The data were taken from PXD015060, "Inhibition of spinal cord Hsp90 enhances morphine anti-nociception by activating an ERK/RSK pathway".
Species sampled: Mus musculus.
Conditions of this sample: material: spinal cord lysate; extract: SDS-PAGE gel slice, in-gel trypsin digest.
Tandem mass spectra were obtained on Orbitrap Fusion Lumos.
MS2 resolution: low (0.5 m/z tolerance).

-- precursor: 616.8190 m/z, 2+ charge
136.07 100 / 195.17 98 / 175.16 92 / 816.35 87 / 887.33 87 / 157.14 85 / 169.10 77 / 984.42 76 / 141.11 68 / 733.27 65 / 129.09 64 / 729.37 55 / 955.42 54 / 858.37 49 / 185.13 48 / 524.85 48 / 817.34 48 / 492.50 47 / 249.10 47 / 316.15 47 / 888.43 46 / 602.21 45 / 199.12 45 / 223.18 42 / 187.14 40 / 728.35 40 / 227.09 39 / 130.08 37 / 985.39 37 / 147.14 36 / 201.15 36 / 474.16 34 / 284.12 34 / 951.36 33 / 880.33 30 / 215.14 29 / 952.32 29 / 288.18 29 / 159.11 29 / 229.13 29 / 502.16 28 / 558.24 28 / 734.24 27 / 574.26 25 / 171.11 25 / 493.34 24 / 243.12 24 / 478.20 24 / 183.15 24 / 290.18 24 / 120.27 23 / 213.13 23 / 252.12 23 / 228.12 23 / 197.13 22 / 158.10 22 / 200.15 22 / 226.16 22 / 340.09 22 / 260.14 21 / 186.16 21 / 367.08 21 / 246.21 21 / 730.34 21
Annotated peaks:
m/z 175.16: y1
m/z 157.14: a2
m/z 733.27: y5
m/z 185.13: b2
m/z 524.85: y8(2+)
m/z 602.21: y4
m/z 474.16: y3
m/z 951.36: y7
m/z 880.33: y6
m/z 288.18: y2
m/z 159.11: imm(W)
m/z 734.24: y5+i
m/z 367.08: y5(2+)
Candidate: ALPAM[+15.9949]MQWIR
Reliability: 0.90
Lower-ranked matches: ALPAMM[+15.9949]QWIR, probability 0.05
The peaks do not settle the modification site.
PTMs: oxidation on M5
Precursor mass error: +2.3 ppm
Intensity explained: 22%
Cleavages seen: 8 of 9
Organism: Mus musculus
Neutral mass: 1231.623 Da
Stretches of unproven order: A1-L2